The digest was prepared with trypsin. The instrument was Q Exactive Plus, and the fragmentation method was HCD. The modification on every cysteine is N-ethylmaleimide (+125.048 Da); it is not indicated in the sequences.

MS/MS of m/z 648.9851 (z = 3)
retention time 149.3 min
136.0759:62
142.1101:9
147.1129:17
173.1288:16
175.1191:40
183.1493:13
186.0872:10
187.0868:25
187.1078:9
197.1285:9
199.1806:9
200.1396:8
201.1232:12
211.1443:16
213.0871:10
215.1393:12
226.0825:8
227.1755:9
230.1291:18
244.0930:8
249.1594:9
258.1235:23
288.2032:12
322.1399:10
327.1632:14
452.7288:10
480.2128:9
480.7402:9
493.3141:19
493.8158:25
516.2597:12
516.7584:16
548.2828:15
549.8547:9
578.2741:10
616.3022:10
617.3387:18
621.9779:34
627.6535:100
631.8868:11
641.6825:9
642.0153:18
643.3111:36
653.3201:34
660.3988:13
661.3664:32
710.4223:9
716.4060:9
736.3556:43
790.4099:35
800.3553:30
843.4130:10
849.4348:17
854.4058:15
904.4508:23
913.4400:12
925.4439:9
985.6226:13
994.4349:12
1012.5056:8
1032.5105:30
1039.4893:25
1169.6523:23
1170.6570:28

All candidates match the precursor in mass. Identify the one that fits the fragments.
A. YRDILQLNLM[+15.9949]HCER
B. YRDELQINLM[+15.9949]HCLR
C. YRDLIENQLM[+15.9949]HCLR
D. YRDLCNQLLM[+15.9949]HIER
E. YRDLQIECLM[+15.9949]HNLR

Option: C; peptide: YRDLIENQLM[+15.9949]HCLR. The b and y ion matches total 3 for A, 9 for B, 15 for C, 2 for D and 3 for E.

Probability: 99%
Assignments:
y1: 175.1191
y2: 288.2032
y3: 516.2597
y4: 653.3201
y4 2+: 327.1632
y5: 800.3553
y6: 913.4400
y8 2+: 578.2741
b4: 548.2828
b5: 661.3664
b6: 790.4099
b7: 904.4508
b7 2+: 452.7288
b8: 1032.5105
b8 2+: 516.7584
y5-CH4SO: 736.3556
y6-CH4SO: 849.4348
prec-CH4SO 3+: 627.6535
prec-NH3 3+: 643.3111
imm. Y: 136.0759